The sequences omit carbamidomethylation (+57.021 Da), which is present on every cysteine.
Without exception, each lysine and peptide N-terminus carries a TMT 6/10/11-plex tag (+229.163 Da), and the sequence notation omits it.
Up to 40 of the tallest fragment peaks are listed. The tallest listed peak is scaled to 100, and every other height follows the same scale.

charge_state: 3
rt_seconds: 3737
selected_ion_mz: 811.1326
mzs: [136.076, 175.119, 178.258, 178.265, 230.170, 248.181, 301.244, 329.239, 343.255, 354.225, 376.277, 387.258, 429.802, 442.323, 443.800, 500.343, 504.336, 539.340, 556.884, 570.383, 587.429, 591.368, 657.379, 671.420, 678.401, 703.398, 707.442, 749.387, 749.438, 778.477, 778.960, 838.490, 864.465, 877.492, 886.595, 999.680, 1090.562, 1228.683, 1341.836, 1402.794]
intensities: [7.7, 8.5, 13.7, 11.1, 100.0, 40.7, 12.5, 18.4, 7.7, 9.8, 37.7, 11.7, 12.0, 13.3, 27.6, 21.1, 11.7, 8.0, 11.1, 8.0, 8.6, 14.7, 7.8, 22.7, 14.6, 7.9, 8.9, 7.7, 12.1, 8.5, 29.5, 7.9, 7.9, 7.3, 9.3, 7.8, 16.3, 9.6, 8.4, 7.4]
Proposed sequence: KWLLLNDPEDASSGAK (0.99)
Intensity explained: 57%
Cleavages seen: 12 of 15
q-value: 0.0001
Residues whose order the peaks leave open: N6-D7, P8-E9, G14-A15
Ion assignments: 230.170: whole tag, 376.277: y1, 443.800: b3++, 671.420: b7++, 500.343: b4++, 1090.562: y9, 591.368: y4, 678.401: y5, 749.438: y6, 504.336: y3, 387.258: b2++, 556.884: b5++, 886.595: b3, 587.429: b1, 1341.836: b7, 864.465: y7, 999.680: b4, 877.492: b11++

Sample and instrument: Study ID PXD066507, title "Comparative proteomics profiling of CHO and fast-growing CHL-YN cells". Sample organism: Cricetulus griseus. Sample conditions: tmt channels: CHO-K1-IgG cells, CHL-YN-IgG cells, lung tissue (triplicates); fraction: 24. Proteins were proteolysed with trypsin. Mass spectrometer: Orbitrap Fusion Lumos. Fragmentation method: HCD.